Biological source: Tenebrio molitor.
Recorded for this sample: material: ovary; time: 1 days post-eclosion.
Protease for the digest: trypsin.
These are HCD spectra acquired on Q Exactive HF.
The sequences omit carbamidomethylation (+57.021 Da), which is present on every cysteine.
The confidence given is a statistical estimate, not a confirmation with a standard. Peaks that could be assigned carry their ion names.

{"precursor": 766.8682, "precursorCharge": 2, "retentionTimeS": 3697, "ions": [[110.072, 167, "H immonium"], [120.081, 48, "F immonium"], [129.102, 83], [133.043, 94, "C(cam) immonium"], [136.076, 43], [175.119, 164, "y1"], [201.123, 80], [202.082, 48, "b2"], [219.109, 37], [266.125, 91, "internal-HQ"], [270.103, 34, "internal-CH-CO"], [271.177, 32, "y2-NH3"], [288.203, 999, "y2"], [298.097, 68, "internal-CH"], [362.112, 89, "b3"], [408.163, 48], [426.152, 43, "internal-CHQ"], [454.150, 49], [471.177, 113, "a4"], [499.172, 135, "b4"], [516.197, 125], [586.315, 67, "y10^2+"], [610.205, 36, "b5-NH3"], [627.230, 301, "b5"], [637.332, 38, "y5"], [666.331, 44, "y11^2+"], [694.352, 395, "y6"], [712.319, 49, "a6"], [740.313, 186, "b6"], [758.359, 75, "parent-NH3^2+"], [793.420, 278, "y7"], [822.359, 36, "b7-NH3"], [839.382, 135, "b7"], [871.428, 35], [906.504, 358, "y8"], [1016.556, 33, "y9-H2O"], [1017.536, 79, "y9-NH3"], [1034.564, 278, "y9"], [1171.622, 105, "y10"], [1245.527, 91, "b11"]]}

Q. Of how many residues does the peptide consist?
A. Its length is 13 residues.

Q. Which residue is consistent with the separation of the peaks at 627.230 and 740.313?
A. The gap equals 113.083 and corresponds to leucine or isoleucine (L/I), which has a residue mass of 113.084.

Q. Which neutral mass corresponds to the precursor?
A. (m/z − 1.00728) × 2 = 1531.722 Da.

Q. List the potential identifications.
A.
* SNCHQLVGSFDIR (confidence 99%)